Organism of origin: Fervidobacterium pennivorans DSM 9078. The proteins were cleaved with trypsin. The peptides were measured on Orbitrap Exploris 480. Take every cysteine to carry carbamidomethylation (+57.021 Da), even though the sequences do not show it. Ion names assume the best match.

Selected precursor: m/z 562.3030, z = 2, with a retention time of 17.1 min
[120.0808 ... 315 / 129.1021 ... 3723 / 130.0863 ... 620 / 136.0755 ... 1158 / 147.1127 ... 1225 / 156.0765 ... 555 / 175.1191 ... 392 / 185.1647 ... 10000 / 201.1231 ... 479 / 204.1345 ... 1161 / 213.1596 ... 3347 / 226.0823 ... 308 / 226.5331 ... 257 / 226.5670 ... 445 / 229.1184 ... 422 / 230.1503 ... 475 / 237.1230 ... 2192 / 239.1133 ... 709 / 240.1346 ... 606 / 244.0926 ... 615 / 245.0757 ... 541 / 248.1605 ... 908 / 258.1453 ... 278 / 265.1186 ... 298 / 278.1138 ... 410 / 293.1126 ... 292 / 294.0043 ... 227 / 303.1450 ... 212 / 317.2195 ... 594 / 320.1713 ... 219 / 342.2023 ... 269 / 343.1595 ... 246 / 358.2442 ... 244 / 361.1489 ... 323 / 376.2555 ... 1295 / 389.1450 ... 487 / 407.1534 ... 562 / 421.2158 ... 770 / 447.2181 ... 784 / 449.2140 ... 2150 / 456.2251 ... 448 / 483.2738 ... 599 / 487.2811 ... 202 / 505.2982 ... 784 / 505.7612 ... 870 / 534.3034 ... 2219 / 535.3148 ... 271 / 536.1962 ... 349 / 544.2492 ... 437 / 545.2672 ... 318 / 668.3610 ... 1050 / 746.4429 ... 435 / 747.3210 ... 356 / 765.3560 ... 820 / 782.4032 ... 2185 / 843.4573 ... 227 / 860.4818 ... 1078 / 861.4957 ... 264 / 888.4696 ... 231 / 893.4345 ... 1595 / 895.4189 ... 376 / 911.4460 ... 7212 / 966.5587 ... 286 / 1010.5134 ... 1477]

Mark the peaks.
147.1127 -> y1+; 248.1605 -> y2+; 376.2555 -> y3+; 505.2982 -> y4+; 668.3610 -> y5+; 782.4032 -> y6+; 911.4460 -> y7+; 456.2251 -> y7++; 1010.5134 -> y8+; 505.7612 -> y8++; 213.1596 -> b2+; 342.2023 -> b3+; 129.1021 -> y1-H2O+; 130.0863 -> y1-NH3+; 230.1503 -> y2-H2O+; 358.2442 -> y3-H2O+; 893.4345 -> y7-H2O+; 447.2181 -> y7-H2O++; 185.1647 -> a2+; 201.1231 -> internal-VE-CO; 226.0823 -> internal-EN-H2O; 229.1184 -> internal-VE; 240.1346 -> internal-EK-H2O; 244.0926 -> internal-EN; 258.1453 -> internal-EK; 265.1186 -> internal-YE-CO; 278.1138 -> internal-NY; 293.1126 -> internal-YE; 343.1595 -> internal-VEN; 389.1450 -> internal-ENY-H2O; 407.1534 -> internal-ENY; 536.1962 -> internal-ENYE; 136.0755 -> imm Y

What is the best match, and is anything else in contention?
{"LVENYEKTK": "almost certain"}